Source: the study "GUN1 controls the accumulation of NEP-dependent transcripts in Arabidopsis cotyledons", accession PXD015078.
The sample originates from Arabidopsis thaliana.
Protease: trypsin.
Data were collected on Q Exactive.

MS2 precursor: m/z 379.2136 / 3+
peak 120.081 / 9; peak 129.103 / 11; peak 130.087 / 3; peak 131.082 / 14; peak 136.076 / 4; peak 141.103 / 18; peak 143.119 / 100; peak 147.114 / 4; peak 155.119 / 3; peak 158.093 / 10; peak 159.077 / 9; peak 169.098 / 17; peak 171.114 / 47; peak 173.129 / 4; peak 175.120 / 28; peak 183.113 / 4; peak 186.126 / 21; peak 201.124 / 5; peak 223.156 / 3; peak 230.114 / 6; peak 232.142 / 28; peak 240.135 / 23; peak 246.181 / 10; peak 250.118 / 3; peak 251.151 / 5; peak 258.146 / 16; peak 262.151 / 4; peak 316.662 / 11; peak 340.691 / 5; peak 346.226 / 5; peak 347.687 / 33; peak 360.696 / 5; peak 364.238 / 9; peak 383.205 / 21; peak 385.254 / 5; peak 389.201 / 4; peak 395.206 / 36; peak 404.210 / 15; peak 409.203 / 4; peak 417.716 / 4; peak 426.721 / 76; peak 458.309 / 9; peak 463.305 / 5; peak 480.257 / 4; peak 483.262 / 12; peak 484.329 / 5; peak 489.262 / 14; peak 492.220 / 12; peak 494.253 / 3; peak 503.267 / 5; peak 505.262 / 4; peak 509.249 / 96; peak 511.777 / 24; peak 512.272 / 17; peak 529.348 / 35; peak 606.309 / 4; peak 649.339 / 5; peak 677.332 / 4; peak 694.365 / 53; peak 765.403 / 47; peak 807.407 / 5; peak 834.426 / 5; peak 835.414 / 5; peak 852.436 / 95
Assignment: LGLSAK(+57.02)NYGR, probable, 90%
Formula: C49H82N16O15 | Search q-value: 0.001 | Neutral mass: 1134.619 Da | Order not shown by the fragments: none
Fragment assignments:
mz,ion
131.082,int(SA-CO)
136.076,immonium Y
143.119,a2
158.093,y1-NH3
159.077,int(SA)
171.114,b2
173.129,int(LS-CO)
175.120,y1
183.113,int(LS-H2O)
201.124,int(LS)
232.142,y2
240.135,int(GLS-H2O)
258.146,int(GLS)
347.687,y5++
383.205,y6++
395.206,y3
417.716,y7-H2O++
426.721,y7++
483.262,y8++
492.220,y4-NH3
503.267,y9-NH3++
509.249,y4
511.777,y9++
694.365,y5
765.403,y6
834.426,y7-H2O
835.414,y7-NH3
852.436,y7